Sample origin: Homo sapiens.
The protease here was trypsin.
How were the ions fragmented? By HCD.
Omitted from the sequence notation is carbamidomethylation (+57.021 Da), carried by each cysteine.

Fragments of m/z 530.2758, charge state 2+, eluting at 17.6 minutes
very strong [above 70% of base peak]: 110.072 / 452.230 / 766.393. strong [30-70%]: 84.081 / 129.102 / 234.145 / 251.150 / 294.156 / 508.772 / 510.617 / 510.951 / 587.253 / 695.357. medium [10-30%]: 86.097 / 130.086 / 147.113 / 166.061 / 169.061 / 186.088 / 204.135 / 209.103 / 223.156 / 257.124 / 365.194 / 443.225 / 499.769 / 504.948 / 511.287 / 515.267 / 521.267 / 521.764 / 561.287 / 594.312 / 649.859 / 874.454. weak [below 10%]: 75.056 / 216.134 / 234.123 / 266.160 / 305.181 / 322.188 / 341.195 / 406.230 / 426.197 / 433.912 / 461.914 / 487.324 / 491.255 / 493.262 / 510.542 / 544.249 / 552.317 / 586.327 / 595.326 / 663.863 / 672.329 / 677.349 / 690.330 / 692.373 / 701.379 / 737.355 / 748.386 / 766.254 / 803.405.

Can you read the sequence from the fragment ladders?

Precursor: m/z 530.2758; charge: 2+; neutral mass: 1058.537 Da.

For the y series, read from the C-terminus and start from water plus a proton (19.018):
y1 147.113: +128.095 = K
y2 234.145: +87.032 = S
y3 305.181: +71.036 = A
y4 406.230: +101.049 = T
y5 493.262: +87.032 = S
y6 594.312: +101.050 = T
y7 695.357: +101.045 = T
y8 766.393: +71.036 = A
Step from the last y ion to MH+: 293.15 = a gap that may be H + R (this step gives no order)

b series, reading in from the N-terminus, initial value a proton (1.007):
b2 294.156: +293.149 = a gap that may be H + R (this step gives no order)
b3 365.194: +71.038 = A

Together the steps give (293.149 Da)ATTSTASK, with each open stretch written as its mass.

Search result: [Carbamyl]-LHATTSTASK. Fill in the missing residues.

[Carbamyl]-LH accounts for the 293.149 gap (calc. 293.149).
Whole peptide: calculated 1058.536 Da, measured 1058.537.

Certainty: near certain
Labelled peaks: [(84.081, "imm. K-NH3"), (86.097, "imm. L/I"), (110.072, "imm. H"), (129.102, "a1"), (130.086, "y1-NH3"), (147.113, "y1"), (209.103, "internal HA"), (216.134, "y2-H2O"), (234.145, "y2"), (266.160, "a2"), (294.156, "b2"), (305.181, "y3"), (365.194, "b3"), (406.230, "y4"), (443.225, "y9-H2O++"), (452.230, "y9++"), (493.262, "y5"), (521.267, "prec-H2O++"), (521.764, "prec-NH3++"), (594.312, "y6"), (677.349, "y7-H2O"), (695.357, "y7"), (737.355, "b7-H2O"), (748.386, "y8-H2O"), (766.393, "y8")]